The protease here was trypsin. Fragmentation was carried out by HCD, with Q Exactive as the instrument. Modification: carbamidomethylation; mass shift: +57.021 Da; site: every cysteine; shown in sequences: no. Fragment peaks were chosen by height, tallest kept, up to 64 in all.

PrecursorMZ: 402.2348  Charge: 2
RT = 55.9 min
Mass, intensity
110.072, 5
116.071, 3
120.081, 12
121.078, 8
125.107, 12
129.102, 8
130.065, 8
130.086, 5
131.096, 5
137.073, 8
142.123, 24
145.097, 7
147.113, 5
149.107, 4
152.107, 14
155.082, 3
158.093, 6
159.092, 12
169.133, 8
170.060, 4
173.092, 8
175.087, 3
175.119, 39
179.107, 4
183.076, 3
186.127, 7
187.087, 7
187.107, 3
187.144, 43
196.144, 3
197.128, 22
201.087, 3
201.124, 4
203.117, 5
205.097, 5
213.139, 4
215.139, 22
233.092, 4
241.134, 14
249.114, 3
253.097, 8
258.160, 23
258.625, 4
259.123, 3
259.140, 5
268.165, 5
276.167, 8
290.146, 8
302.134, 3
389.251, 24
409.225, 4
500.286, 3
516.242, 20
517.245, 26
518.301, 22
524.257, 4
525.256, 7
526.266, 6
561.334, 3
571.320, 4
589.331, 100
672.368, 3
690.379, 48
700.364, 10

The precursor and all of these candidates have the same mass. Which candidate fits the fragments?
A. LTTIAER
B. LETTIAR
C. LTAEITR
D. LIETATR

Selected: C, LTAEITR. The counts of b and y ions that match are 4 for A, 3 for B, 6 for C and 3 for D.

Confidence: very strong
Peak labels:
145.097 int. TA-28
155.082 int. TA-18
158.093 y1-17
173.092 int. TA
175.119 y1
183.076 int. AE-18
187.144 a2
197.128 b2-18
201.087 int. AE
215.139 b2
259.140 y2-17
268.165 b3-18
276.167 y2
302.134 int. TAE
389.251 y3
500.286 y4-18
571.320 y5-18
589.331 y5
672.368 y6-18
690.379 y6